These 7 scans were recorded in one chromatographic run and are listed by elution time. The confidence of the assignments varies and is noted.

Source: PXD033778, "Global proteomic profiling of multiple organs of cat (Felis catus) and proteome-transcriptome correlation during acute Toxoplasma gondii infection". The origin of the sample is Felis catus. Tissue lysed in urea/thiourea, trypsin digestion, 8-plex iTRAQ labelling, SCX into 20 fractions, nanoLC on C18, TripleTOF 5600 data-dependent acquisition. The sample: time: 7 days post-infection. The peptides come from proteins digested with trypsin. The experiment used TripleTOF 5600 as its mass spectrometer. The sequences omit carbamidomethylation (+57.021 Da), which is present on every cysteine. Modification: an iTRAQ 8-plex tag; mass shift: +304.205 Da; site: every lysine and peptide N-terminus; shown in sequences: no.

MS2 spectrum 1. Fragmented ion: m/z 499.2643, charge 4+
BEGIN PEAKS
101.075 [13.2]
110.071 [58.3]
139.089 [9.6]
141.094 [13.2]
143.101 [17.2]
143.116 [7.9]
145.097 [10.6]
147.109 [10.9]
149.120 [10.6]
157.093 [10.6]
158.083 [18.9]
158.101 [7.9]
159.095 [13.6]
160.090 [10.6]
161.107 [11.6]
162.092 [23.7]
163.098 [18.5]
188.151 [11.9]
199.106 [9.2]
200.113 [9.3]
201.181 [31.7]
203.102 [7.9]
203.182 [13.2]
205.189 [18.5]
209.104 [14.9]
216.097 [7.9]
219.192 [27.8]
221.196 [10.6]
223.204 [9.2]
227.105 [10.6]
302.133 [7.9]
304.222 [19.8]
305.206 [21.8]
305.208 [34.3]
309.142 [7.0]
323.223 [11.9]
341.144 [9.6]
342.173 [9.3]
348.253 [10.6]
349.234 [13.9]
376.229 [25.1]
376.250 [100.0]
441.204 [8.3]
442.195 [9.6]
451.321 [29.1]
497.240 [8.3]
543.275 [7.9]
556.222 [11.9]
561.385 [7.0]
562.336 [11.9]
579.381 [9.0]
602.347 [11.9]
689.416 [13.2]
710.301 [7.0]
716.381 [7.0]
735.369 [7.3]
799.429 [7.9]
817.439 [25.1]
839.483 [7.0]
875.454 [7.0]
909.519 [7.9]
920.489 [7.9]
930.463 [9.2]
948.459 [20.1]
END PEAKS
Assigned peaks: 451.321 is y1 +K; 579.381 is y2 +Q; 909.519 is y5 +AMQ; 376.250 is b1 +A; 602.347 is b3 +PE; 716.381 is b4 +N; 817.439 is b5 +T; 543.275 is b7^2 +MH; 799.429 is b5-18; 930.463 is b6-18; 348.253 is a1; 341.144 is int. PEN; 442.195 is int. PENT; 110.071 is imm(H)
Shortlist:
1) APENTMHAMQQK | 99%
Intensity explained: 32%
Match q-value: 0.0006
Residues the ladder does not order: P2-E3, M6-H7, A8-Q10

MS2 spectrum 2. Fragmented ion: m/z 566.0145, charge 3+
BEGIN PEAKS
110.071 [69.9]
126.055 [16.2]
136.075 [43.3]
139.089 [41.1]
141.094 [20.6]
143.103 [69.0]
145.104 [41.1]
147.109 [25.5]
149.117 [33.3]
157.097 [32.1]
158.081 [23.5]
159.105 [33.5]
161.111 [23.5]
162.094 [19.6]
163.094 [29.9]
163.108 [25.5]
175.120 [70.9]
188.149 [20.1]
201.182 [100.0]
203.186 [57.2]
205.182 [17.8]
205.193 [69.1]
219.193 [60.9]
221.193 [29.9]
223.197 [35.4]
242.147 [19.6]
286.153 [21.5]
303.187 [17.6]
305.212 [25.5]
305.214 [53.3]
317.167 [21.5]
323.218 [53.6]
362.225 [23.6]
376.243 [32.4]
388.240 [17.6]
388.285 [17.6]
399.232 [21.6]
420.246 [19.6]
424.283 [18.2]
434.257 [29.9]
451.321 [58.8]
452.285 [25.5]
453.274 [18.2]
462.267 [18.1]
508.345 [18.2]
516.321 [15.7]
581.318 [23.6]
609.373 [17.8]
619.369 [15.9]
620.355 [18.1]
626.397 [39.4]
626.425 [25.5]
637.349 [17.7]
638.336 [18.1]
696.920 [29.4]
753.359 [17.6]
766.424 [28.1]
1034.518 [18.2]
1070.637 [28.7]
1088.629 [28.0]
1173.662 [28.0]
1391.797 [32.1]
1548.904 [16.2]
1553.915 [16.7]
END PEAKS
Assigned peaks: 175.120 is y1 +R; 626.397 is y5; 452.285 is b1 +F; 581.318 is b2 +E; 638.336 is b3 +G; 1070.637 is b4 +K; 286.153 is y2-17; 399.232 is y3-17; 609.373 is y5-17; 424.283 is a1; 305.212 is cleaved tag
Shortlist:
1) FEGKPLLQR | 90%
Intensity explained: 16%
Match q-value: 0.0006
Residues the ladder does not order: P5-Q8

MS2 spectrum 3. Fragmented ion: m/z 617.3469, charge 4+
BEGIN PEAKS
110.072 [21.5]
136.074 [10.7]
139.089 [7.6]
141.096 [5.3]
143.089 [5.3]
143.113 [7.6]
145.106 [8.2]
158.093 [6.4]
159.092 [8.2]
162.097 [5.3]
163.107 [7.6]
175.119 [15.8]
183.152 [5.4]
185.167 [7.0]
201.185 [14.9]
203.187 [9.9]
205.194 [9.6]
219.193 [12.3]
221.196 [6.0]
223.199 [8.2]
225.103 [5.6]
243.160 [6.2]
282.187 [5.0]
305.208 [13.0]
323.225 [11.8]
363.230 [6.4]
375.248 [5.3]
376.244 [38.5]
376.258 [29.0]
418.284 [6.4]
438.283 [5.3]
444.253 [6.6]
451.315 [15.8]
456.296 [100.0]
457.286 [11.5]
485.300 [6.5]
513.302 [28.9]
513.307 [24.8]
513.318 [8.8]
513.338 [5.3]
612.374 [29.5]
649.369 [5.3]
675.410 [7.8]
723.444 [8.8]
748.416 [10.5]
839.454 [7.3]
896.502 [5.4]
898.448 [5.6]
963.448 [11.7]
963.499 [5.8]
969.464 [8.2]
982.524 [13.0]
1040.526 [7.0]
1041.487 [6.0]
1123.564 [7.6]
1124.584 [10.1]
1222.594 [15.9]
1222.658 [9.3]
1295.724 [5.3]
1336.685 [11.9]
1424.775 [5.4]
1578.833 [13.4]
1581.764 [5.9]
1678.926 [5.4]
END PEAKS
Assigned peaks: 175.119 is y1 +R; 456.296 is y4 +PAL; 982.524 is y9; 1424.775 is y13; 748.416 is y14^2 +A; 376.244 is b1 +A; 513.307 is b2 +H; 612.374 is b3 +V; 363.230 is b4^2 +I; 158.093 is y1-17; 438.283 is y4-18; 1336.685 is y12-17; 1578.833 is y15-64; 1678.926 is b13-17; 839.454 is b13-18^2; 110.072 is imm(H)
Shortlist:
1) AHVIVM[Oxidation]AATNRPNSIDPALR | 90%
Intensity explained: 42%
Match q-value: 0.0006
Residues the ladder does not order: V5-M6, A8-R11, P12-D16, P17-L19

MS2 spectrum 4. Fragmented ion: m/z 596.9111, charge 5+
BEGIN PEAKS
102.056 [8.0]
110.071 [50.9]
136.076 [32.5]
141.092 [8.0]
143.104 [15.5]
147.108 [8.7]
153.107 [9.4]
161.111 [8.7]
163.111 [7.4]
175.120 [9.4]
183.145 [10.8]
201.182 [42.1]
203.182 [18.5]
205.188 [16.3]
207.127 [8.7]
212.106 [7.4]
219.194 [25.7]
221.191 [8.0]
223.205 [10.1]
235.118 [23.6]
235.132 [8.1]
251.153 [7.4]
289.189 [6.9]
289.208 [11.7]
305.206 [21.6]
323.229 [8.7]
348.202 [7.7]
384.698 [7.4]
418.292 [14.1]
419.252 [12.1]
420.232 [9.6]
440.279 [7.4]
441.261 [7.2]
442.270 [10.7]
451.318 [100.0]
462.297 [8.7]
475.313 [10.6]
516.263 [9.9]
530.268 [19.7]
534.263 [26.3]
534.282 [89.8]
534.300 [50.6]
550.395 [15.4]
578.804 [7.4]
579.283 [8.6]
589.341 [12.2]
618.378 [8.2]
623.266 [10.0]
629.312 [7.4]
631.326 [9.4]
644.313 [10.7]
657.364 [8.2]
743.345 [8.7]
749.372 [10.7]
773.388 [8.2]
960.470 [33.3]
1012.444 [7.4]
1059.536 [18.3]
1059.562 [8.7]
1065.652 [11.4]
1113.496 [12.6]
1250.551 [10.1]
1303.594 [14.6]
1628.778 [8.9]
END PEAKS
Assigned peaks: 451.318 is y1 +K; 550.395 is y2 +V; 419.252 is b1 +N; 534.282 is b2 +D; 631.326 is b3 +P; 384.698 is b4^2 +H; 1303.594 is b8; 516.263 is b2-18; 1628.778 is b11-18; 348.202 is int. PHL; 102.056 is imm(E); 110.071 is imm(H); 136.076 is imm(Y)
Shortlist:
1) NDPHLCDFIETHYLNEQVK | 60%

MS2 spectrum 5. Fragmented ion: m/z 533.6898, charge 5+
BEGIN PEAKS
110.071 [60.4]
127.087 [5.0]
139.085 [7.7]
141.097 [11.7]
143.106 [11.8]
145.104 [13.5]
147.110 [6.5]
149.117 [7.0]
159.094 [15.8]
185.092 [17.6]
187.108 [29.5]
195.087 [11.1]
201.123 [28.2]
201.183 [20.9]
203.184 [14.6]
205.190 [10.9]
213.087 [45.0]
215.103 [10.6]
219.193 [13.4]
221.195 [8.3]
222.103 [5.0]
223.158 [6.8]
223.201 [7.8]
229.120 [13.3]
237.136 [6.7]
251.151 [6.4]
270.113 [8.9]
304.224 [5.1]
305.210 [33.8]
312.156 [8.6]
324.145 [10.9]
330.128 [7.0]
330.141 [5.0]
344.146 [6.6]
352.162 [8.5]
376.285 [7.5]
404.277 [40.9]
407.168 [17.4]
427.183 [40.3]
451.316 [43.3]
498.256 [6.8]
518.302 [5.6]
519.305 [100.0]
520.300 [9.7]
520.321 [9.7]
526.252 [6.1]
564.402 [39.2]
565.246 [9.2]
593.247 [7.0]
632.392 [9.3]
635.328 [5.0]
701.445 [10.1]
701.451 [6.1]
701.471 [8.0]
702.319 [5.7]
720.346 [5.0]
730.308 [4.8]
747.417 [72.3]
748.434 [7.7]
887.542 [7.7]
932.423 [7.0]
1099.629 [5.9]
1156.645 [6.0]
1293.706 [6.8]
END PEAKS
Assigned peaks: 451.316 is y1 +K; 564.402 is y2 +L; 701.451 is y3 +H; 887.542 is y4 +W; 1099.629 is y6 +PD; 1156.645 is y7 +G; 1293.706 is y8 +H; 404.277 is b1 +V; 519.305 is b2 +D; 632.392 is b3 +I; 747.417 is b4 +D; 376.285 is a1; 185.092 is int. PD-28; 187.108 is int. DV-28; 195.087 is int. HG; 201.123 is int. DI-28; 213.087 is int. PD; 215.103 is int. DV; 229.120 is int. DI; 237.136 is int. VH; 251.151 is int. HL; 312.156 is int. DVP; 324.145 is int. WH; 330.128 is int. DVD; 344.146 is int. DID; 352.162 is int. DVH; 407.168 is int. HGPD; 427.183 is int. DVPD; 526.252 is int. PDVDV; 110.071 is imm(H); 159.094 is imm(W); 305.210 is cleaved tag
Shortlist:
1) VDIDVPDVDVHGPDWHLK | 99%
Intensity explained: 73%
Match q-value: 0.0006
Residues the ladder does not order: V5-V10, P13-D14

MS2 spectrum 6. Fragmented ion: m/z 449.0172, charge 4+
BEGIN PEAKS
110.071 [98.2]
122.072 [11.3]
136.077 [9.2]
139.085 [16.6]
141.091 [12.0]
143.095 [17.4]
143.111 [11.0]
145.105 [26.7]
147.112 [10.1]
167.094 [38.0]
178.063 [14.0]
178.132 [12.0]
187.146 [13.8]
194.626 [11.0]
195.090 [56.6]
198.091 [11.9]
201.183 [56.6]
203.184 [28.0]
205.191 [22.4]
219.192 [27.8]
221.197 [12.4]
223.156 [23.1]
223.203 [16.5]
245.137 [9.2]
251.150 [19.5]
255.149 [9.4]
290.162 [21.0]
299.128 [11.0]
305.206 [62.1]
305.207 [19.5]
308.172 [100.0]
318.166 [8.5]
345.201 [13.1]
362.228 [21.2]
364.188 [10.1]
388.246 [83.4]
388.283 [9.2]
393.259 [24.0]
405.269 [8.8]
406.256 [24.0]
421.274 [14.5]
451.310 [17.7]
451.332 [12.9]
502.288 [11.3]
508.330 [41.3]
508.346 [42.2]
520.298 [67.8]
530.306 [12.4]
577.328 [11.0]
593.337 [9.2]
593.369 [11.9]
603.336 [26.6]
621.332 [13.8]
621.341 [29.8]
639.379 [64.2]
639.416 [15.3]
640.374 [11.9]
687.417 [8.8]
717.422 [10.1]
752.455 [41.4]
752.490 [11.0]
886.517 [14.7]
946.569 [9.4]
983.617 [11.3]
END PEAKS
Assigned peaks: 451.310 is y1 +K; 508.346 is y2 +G; 639.379 is y3 +M; 752.455 is y4 +L; 530.306 is y7^2 +LGH; 406.256 is b1 +T; 520.298 is b2 +N; 621.341 is b3 +T; 502.288 is b2-18; 603.336 is b3-18; 717.422 is b4-17; 886.517 is b6-18; 110.071 is imm(H); 305.207 is cleaved tag
Shortlist:
1) TNTLLGHLMGK | 99%
Intensity explained: 31%
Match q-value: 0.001
Residues the ladder does not order: L5-H7

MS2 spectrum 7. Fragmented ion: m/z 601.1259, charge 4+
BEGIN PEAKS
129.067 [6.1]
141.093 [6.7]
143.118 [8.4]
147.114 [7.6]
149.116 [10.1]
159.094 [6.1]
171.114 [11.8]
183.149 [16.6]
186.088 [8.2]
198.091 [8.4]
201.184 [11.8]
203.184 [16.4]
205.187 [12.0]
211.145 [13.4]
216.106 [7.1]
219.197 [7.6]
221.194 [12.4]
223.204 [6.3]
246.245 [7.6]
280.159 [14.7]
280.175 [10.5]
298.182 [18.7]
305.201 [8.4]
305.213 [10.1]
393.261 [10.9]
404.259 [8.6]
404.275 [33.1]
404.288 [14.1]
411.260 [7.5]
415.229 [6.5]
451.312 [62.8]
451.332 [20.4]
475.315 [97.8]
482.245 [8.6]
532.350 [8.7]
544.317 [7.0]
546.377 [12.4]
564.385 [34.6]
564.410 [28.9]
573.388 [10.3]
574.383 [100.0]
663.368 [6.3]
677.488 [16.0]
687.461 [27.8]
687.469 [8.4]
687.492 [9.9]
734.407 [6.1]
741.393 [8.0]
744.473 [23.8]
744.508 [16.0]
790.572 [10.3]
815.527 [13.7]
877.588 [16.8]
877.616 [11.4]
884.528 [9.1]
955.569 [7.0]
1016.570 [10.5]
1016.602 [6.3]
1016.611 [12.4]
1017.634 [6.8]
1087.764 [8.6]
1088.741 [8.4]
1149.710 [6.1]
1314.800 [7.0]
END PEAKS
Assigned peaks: 451.312 is y1 +K; 564.410 is y2 +L; 677.488 is y3 +L; 790.572 is y4 +L; 877.616 is y5 +S; 404.275 is b1 +V; 475.315 is b2 +A; 574.383 is b3 +V; 687.469 is b4 +L; 815.527 is b6 +GA; 1016.602 is b9 +SGG; 955.569 is y17-17^2; 129.067 is int. GA; 143.118 is int. AV-28; 171.114 is int. AV; 183.149 is int. PL-28; 186.088 is int. GQ; 211.145 is int. PL; 411.260 is int. PLSL; 305.213 is cleaved tag
Shortlist:
1) VAVLGASGGIGQPLSLLLK | 99%
Intensity explained: 49%
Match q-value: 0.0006
Residues the ladder does not order: G5-A6, S7-G9, I10-L14